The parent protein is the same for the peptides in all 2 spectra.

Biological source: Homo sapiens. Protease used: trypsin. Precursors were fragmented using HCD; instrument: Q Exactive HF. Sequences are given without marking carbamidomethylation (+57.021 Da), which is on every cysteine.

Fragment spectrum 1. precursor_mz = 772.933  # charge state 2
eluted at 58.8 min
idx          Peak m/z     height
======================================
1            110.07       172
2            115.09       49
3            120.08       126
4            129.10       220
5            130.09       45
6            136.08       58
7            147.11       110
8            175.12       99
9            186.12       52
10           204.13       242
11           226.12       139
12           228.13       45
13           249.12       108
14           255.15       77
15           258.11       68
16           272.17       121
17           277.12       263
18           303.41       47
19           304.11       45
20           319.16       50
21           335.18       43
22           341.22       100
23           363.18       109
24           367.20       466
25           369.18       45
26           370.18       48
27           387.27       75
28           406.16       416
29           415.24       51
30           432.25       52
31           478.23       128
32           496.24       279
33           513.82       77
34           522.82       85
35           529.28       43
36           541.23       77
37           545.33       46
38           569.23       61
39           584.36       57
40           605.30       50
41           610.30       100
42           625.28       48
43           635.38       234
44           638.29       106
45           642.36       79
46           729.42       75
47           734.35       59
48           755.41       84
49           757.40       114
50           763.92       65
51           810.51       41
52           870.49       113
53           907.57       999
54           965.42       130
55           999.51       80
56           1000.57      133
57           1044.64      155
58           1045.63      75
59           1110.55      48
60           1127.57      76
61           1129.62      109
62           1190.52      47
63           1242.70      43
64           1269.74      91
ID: SSTPQHPLLLAQPR (0.99)
Identified fragments:
* 175.12 = y(1)
* 272.17 = y(2)
* 584.36 = y(5)
* 810.51 = y(7)
* 907.57 = y(8)
* 1044.64 = y(9)
* 522.82 = y(9)^2
* 1269.74 = y(11)
* 635.38 = y(11)^2
* 729.42 = y(13)^2
* 638.29 = b(6)
* 255.15 = y(2)-NH3
* 258.11 = b(3)-H2O
* 529.28 = b(10)-NH3^2
* 610.30 = a(6)
* 763.92 = precursor-H2O^2
* 363.18 = int(PQH)
* 110.07 = H immonium

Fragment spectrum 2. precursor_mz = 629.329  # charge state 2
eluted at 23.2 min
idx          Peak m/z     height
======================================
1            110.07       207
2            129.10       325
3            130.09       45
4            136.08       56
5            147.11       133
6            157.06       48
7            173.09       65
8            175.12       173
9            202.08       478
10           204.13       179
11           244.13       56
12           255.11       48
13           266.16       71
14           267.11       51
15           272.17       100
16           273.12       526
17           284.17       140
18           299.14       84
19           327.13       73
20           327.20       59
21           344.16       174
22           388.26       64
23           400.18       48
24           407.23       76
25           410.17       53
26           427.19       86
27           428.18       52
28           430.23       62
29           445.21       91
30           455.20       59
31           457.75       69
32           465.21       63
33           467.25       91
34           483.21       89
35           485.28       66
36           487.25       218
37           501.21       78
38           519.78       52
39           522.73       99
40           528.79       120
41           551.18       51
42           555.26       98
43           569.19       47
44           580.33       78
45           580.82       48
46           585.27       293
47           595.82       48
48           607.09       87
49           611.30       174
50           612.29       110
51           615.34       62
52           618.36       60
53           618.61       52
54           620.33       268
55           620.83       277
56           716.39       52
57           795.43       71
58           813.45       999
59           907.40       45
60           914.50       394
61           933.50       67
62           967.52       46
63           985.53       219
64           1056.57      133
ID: SNAATPTKGPEGK (0.99)
Identified fragments:
* 147.11 = y(1)
* 204.13 = y(2)
* 430.23 = y(4)
* 487.25 = y(5)
* 615.34 = y(6)
* 716.39 = y(7)
* 813.45 = y(8)
* 407.23 = y(8)^2
* 914.50 = y(9)
* 457.75 = y(9)^2
* 985.53 = y(10)
* 1056.57 = y(11)
* 528.79 = y(11)^2
* 202.08 = b(2)
* 273.12 = b(3)
* 344.16 = b(4)
* 445.21 = b(5)
* 129.10 = y(1)-H2O
* 130.09 = y(1)-NH3
* 795.43 = y(8)-H2O
* 967.52 = y(10)-H2O
* 519.78 = y(11)-H2O^2
* 255.11 = b(3)-H2O
* 327.13 = b(4)-NH3
* 427.19 = b(5)-H2O
* 428.18 = b(5)-NH3
* 620.33 = precursor-H2O^2
* 173.09 = int(AT)
* 244.13 = int(AAT)
* 327.20 = int(PTK)
* 620.83 = precursor-H2O^2 M+1

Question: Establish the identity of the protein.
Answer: Histone-lysine N-methyltransferase, H3 lysine-79 specific (DOT1L, Q8TEK3).